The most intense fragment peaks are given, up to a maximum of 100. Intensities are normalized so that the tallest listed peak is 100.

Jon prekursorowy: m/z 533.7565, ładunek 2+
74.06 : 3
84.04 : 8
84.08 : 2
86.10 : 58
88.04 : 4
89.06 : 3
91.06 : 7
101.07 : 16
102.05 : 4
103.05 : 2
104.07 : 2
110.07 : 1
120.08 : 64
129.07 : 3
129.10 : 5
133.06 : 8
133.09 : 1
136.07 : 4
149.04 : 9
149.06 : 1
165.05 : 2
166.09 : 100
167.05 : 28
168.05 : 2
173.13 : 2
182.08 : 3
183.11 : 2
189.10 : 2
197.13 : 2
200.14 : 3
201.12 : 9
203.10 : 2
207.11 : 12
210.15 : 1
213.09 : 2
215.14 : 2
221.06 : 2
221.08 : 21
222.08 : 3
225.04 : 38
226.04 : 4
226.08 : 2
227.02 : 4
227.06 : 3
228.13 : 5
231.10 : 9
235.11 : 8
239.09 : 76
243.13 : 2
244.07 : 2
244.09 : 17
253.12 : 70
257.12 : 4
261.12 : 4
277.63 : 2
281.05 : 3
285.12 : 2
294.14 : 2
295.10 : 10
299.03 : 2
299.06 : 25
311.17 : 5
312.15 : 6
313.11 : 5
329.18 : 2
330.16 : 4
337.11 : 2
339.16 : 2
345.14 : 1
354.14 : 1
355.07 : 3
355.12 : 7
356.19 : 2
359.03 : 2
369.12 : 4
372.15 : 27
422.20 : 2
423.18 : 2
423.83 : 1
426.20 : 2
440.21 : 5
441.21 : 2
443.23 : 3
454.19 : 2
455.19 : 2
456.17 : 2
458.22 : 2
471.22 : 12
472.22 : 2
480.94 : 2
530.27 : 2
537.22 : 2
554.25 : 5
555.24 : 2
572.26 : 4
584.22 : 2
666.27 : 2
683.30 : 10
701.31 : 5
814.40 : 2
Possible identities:
#1 DQQVTEISF (99%)
PTMs: none
Error: +0.6 ppm
Bond coverage: 7 of 8
Protein match: Golgin subfamily B member 1 (GOLGB1, Q14789)
Protein positions: 900-908
Species: Homo sapiens
Residues the ladder does not order: D1-Q2
Peak identities: 166.09 (y1), 253.12 (y2), 244.09 (b2), 372.15 (b3), 471.22 (b4), 572.26 (b5), 701.31 (b6), 814.40 (b7), 235.11 (y2-H2O), 226.08 (b2-H2O), 227.06 (b2-NH3), 354.14 (b3-H2O), 355.12 (b3-NH3), 454.19 (b4-NH3), 554.25 (b5-H2O), 555.24 (b5-NH3), 683.30 (b6-H2O), 88.04 (a1), 443.23 (a4), 173.13 (int(VT-CO)), 183.11 (int(VT-H2O)), 200.14 (int(QV-CO)), 201.12 (int(VT)), 203.10 (int(TE-CO)), 213.09 (int(TE-H2O)), 215.14 (int(EI-CO)), 228.13 (int(QV)), 231.10 (int(TE)), 243.13 (int(EI)), 257.12 (int(QQ)), 311.17 (int(QVT-H2O)), 312.15 (int(VTE-H2O)), 329.18 (int(QVT)), 330.16 (int(VTE)), 356.19 (int(QQV)), 458.22 (int(QVTE)), 74.06 (imm T), 84.04 (imm E-H2O), 86.10 (imm L/I), 101.07 (imm Q), 102.05 (imm E), 120.08 (imm F), 472.22 (b4 13C)

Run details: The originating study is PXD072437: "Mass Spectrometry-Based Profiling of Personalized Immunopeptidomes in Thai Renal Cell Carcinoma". Species of origin: Homo sapiens. Note that the peptides were measured with no protease digestion. Instrument of acquisition: Q Exactive HF.